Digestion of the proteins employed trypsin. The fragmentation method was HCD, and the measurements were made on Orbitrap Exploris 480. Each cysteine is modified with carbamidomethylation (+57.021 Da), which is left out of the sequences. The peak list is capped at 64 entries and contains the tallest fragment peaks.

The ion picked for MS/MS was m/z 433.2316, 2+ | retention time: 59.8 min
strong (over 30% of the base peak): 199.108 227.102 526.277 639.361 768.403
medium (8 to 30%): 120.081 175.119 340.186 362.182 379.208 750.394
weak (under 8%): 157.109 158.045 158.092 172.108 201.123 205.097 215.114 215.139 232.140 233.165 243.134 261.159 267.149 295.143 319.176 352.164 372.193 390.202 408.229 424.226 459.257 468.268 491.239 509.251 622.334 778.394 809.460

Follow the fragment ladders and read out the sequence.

Taking the precursor at m/z 433.2316 with its charge of 2+, we get a neutral mass of 864.449 Da.

y ions in order from the C-terminus, measured from water plus a proton (19.018):
y1 175.119: +156.101 = R
y2 232.140: +57.021 = G
y3 379.208: +147.068 = F
y4 526.277: +147.069 = F
y5 639.361: +113.084 = L/I
y6 768.403: +129.042 = E
MH+ exceeds the last y ion by 97.05, corresponding to P

b series | from N-terminus | start H+ (1.007):
b2 227.102: +226.095 = a mass that would fit E + P
b3 340.186: +113.084 = L/I

Answer: the peptide is PELFFGR, with calculated mass 864.449 Da. Telling L from I takes more than these masses.

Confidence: 99%
Ion assignments: y1 +R 175.119; y2 +G 232.140; y3 +F 379.208; y4 +F 526.277; y5 +L 639.361; y6 +E 768.403; b2 +PE 227.102; b3 +L 340.186; y1-H2O 157.109; y1-NH3 158.092; y2-NH3 215.114; y3-NH3 362.182; y4-NH3 509.251; y5-NH3 622.334; y6-H2O 750.394; a2 199.108; parent-H2O^2 424.226; int(FG) 205.097; int(EL-CO) 215.139; int(LF-CO) 233.165; int(EL) 243.134; int(LF) 261.159; int(FF-CO) 267.149; int(FF) 295.143; int(FFG) 352.164; int(ELF-H2O) 372.193; int(ELF) 390.202; int(LFF) 408.229; immonium F 120.081